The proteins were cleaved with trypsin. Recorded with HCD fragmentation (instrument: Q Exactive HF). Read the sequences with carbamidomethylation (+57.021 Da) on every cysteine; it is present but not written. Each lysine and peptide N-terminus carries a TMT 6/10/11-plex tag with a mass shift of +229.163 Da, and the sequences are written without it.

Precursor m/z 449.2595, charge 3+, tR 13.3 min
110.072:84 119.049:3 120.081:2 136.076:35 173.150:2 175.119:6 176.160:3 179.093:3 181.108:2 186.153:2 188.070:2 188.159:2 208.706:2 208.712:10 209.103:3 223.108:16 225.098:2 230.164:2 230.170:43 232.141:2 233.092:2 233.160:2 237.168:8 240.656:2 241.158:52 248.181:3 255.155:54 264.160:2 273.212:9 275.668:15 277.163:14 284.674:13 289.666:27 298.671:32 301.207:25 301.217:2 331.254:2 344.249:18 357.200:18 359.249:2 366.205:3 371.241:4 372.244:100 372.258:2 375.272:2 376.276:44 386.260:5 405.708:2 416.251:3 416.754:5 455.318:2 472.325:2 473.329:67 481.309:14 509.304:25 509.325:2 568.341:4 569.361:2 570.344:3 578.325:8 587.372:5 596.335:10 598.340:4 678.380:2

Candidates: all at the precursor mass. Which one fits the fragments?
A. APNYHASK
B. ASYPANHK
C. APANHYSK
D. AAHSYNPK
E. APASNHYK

Best fit: D
Count of matched b and y ions: 2 for A, 2 for B, 2 for C, 10 for D and 2 for E.

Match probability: 0.99
Fragment ions:
m/z 110.072: immonium H
m/z 136.076: immonium Y
m/z 181.108: int AH-CO
m/z 209.103: int AH
m/z 225.098: int HS
m/z 230.170: whole tag
m/z 237.168: y2++
m/z 255.155: b3++
m/z 273.212: a1
m/z 289.666: b4-H2O++
m/z 298.671: b4++
m/z 301.207: b1
m/z 344.249: a2
m/z 359.249: y1-NH3
m/z 372.244: b2
m/z 376.276: y1
m/z 455.318: y2-H2O
m/z 473.329: y2
m/z 481.309: a3
m/z 509.304: b3
m/z 568.341: a4
m/z 569.361: y3-H2O
m/z 570.344: y3-NH3
m/z 578.325: b4-H2O
m/z 587.372: y3
m/z 596.335: b4